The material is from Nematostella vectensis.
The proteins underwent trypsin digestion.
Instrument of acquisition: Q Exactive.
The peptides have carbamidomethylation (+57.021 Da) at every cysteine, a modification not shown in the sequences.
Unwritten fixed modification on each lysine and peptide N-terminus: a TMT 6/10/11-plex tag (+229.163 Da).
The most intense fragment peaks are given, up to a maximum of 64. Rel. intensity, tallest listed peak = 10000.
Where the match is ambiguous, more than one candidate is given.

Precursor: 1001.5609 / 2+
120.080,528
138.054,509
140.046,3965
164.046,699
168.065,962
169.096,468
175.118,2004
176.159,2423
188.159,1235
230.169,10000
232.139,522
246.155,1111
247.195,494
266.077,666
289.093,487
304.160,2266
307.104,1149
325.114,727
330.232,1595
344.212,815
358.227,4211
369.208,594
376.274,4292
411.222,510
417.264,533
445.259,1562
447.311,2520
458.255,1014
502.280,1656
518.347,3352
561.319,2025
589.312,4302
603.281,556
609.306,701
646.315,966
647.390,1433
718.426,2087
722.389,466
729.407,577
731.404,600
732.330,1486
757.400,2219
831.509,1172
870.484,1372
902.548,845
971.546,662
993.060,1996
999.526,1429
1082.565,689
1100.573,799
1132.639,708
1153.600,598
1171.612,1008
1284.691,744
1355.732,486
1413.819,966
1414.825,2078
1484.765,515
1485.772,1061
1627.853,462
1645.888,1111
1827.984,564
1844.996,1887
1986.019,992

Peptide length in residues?
Residues: 16.

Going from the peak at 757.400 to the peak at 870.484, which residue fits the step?
The gap equals 113.084 and corresponds to leucine or isoleucine (L/I), which has a residue mass of 113.084.

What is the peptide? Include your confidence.
QSGSPALETALAEAAK (0.99)

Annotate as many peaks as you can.
376.27 → y1
447.31 → y2
518.35 → y3
647.39 → y4
718.43 → y5
831.51 → y6
902.55 → y7
1132.64 → y9
1413.82 → y12
358.23 → b1
445.26 → b2
502.28 → b3
589.31 → b4
757.40 → b6
870.48 → b7
999.53 → b8
1100.57 → b9
1171.61 → b10
1284.69 → b11
1355.73 → b12
1484.77 → b13
1627.85 → y15-NH3
1082.57 → b9-H2O
1153.60 → b10-H2O
330.23 → a1
417.26 → a2
561.32 → a4
729.41 → a6
169.10 → int PA
369.21 → int SPAL
411.22 → int PALE
230.17 → intact tag